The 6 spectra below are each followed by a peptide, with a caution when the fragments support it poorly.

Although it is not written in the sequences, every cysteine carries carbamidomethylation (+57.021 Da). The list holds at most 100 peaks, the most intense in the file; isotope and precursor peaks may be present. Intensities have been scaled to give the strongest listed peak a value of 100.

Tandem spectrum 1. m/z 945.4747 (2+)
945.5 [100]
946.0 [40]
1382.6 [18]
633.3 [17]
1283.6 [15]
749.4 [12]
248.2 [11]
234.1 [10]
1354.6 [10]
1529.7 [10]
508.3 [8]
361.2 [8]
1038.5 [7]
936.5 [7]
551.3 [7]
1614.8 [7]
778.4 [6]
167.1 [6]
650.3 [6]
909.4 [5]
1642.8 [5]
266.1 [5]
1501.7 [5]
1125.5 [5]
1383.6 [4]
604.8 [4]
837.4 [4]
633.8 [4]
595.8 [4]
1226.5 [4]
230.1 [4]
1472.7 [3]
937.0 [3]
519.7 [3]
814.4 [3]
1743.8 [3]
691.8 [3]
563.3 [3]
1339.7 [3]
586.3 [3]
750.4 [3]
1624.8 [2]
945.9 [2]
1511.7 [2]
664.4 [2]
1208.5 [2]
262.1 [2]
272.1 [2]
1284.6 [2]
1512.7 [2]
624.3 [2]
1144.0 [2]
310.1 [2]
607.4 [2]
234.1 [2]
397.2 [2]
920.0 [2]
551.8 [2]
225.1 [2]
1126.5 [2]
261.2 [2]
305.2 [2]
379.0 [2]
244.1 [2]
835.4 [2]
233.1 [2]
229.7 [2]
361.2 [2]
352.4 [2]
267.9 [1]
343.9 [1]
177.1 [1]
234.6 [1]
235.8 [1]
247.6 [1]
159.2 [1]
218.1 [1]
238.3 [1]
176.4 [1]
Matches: {"NFVFSSM[+15.9949]LFGIY[+79.9663]LKK": "45%", "NFVFSS[+79.9663]M[+15.9949]LFGIYLKK": "35%", "NFVFS[+79.9663]SM[+15.9949]LFGIYLKK": "5%"}
The doubt is over which residue is modified.
Marked peaks (best match):
  1382.6 y11
  234.1 a2
  1529.7 y12
  508.3 b4
  361.2 b3
  936.5 precursor-H2O^2
  1383.6 y11+i
  604.8 y9^2
  1743.8 b14
  691.8 y11^2
  1511.7 y12-H2O
  664.4 b6-H2O
  1208.5 y9
  262.1 b2
  244.1 b2-H2O

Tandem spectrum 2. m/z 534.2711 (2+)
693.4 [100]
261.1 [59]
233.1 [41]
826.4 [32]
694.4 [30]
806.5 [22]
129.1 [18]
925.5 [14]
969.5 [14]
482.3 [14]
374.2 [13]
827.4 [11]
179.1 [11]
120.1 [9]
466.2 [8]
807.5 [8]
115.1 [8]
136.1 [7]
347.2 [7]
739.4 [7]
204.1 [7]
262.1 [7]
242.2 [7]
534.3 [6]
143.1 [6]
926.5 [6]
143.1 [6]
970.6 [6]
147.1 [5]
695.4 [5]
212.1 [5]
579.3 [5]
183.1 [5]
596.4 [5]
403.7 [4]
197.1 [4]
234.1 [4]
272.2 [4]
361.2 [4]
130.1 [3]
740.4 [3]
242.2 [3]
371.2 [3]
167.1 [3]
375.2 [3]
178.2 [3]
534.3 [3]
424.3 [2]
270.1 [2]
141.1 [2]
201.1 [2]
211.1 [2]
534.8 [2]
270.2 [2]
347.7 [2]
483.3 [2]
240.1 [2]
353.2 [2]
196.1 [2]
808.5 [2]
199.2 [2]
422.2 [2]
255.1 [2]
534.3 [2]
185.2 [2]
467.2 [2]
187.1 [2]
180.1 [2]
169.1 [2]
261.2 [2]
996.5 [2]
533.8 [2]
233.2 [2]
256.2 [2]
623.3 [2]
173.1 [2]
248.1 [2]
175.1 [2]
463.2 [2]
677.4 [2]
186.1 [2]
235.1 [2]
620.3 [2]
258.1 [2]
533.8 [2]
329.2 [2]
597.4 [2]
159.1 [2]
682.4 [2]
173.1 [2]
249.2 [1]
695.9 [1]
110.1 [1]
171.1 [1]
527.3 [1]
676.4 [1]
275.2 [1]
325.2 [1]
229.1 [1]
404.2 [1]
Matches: unidentified

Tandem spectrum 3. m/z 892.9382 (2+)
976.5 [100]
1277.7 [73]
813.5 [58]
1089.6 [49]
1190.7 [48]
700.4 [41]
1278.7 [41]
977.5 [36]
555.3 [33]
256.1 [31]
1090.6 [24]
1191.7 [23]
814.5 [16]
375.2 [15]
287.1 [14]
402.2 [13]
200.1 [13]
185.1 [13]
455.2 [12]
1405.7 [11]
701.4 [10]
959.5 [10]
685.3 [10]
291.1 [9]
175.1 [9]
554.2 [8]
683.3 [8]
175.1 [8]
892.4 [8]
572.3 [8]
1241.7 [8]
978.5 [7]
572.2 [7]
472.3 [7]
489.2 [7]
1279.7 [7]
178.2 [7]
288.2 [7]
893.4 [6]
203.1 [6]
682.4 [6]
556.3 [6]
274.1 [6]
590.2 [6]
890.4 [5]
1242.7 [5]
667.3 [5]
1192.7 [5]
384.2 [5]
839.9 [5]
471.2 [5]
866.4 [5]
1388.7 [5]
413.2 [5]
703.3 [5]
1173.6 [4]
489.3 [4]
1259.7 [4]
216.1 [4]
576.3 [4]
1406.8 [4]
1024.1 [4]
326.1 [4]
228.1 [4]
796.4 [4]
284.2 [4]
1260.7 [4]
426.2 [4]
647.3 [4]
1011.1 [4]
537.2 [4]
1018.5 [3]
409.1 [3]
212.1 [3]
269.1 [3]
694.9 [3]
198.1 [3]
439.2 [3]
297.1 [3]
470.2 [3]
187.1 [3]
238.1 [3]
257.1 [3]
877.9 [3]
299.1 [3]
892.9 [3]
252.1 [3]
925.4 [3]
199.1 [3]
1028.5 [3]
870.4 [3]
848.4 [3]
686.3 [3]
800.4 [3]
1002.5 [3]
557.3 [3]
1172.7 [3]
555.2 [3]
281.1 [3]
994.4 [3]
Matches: none found

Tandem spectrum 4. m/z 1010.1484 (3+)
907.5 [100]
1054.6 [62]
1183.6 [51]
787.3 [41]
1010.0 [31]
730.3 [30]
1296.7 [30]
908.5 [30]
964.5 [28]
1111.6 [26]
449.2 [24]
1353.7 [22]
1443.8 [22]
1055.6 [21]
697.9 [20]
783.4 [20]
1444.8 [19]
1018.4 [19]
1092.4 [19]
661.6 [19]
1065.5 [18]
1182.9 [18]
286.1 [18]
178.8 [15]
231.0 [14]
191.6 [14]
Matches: none found

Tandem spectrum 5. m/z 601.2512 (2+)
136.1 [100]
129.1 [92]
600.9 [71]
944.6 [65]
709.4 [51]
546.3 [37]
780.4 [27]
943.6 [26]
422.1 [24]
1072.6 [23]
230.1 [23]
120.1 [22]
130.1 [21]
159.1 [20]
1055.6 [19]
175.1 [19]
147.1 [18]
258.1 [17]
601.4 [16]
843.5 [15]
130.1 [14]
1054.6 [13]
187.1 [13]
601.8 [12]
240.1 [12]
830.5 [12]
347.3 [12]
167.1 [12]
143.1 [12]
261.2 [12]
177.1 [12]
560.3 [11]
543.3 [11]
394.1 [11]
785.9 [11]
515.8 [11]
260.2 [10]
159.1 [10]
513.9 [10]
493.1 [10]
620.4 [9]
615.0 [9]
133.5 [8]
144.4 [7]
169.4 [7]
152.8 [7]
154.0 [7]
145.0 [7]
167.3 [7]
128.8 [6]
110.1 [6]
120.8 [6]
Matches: not identified

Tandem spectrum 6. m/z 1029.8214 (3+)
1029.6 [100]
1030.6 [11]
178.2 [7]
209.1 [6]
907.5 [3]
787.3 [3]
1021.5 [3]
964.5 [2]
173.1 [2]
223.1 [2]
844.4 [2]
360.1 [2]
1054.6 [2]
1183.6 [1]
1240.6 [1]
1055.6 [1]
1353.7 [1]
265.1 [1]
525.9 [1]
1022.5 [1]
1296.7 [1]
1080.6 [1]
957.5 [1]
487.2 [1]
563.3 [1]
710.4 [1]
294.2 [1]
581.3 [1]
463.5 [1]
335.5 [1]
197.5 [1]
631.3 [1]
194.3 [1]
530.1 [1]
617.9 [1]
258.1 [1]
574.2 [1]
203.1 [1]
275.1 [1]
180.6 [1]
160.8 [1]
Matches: no reliable match

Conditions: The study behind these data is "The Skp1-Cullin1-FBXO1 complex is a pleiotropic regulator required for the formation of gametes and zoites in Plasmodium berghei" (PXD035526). Sampled organism(s): Plasmodium berghei anka. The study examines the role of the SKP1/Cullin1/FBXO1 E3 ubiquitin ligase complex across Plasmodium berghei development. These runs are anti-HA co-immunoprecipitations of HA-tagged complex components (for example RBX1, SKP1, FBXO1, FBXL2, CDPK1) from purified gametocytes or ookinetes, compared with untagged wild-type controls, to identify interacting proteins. Formaldehyde-fixed parasites lysed in RIPA, anti-HA magnetic bead immunoprecipitation, on-bead urea reduction/alkylation and trypsin digestion, C18 desalting; nanoLC-ESI-MS/MS DDA on Q Exactive Plus or Orbitrap Fusion Lumos, 90 min C18 gradient. Fragments were measured at unit resolution, so match them within 0.5 m/z.